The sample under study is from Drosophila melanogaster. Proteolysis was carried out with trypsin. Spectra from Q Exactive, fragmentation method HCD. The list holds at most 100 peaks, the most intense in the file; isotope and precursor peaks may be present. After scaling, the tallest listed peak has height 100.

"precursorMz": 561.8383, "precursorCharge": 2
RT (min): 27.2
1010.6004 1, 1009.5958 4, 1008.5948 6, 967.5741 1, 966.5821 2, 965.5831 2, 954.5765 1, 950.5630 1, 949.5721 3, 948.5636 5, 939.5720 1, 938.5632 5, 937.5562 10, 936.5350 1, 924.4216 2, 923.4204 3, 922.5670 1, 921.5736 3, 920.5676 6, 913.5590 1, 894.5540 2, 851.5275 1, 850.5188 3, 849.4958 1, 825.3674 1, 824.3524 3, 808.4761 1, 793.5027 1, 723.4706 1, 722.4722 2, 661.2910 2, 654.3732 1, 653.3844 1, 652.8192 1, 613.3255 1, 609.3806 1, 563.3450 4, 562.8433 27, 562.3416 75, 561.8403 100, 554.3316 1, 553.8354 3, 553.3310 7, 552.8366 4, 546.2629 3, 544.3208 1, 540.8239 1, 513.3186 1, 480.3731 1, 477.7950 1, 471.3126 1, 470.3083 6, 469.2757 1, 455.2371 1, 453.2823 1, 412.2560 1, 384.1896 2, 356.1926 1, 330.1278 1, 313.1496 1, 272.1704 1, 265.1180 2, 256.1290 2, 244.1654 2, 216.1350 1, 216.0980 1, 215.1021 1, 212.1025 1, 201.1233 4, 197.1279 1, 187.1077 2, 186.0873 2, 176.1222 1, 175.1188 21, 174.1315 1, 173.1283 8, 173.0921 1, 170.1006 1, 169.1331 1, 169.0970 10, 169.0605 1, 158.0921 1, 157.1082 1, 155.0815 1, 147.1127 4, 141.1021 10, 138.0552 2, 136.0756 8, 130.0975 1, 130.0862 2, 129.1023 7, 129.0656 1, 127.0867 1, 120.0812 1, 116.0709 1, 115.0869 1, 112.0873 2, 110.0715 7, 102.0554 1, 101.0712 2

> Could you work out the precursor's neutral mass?
1121.662 Da [(m/z − 1.00728) × 2].

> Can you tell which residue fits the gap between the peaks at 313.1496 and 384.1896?
The difference is 71.0400, which corresponds to alanine (A), residue mass 71.0371.

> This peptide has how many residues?
Residues: 11.

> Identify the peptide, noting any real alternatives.
PASGALRPVVR (0.99)

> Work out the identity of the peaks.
[(175.1188, "y1"), (470.3083, "y4"), (954.5765, "y9"), (477.7950, "y9 2+"), (513.3186, "y10 2+"), (169.0970, "b2"), (256.1290, "b3"), (313.1496, "b4"), (384.1896, "b5"), (849.4958, "b9"), (948.5636, "b10"), (157.1082, "y1-H2O"), (158.0921, "y1-NH3"), (453.2823, "y4-NH3"), (609.3806, "y5-NH3"), (722.4722, "y6-NH3"), (793.5027, "y7-NH3"), (850.5188, "y8-NH3"), (937.5562, "y9-NH3"), (469.2757, "y9-NH3 2+"), (1008.5948, "y10-NH3"), (141.1021, "a2"), (356.1926, "a5"), (920.5676, "a10"), (552.8366, "precursor-H2O 2+"), (553.3310, "precursor-NH3 2+"), (561.8403, "precursor 2+"), (101.0712, "GA-CO internal"), (129.0656, "GA internal"), (169.1331, "PV-CO internal"), (197.1279, "PV internal"), (216.0980, "ASG internal"), (112.0873, "R-NH3 immonium"), (170.1006, "b2 13C"), (176.1222, "y1 13C"), (471.3126, "y4 13C"), (553.8354, "precursor-NH3 2+ 13C"), (562.3416, "precursor 2+ 13C"), (562.8433, "precursor 2+ 13C2"), (563.3450, "precursor 2+ 13C3"), (723.4706, "y6-NH3 13C"), (851.5275, "y8-NH3 13C"), (921.5736, "a10 13C"), (938.5632, "y9-NH3 13C"), (939.5720, "y9-NH3 13C2"), (949.5721, "b10 13C"), (1009.5958, "y10-NH3 13C"), (1010.6004, "y10-NH3 13C2")]

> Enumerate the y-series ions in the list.
y1, y4, y9 and y10.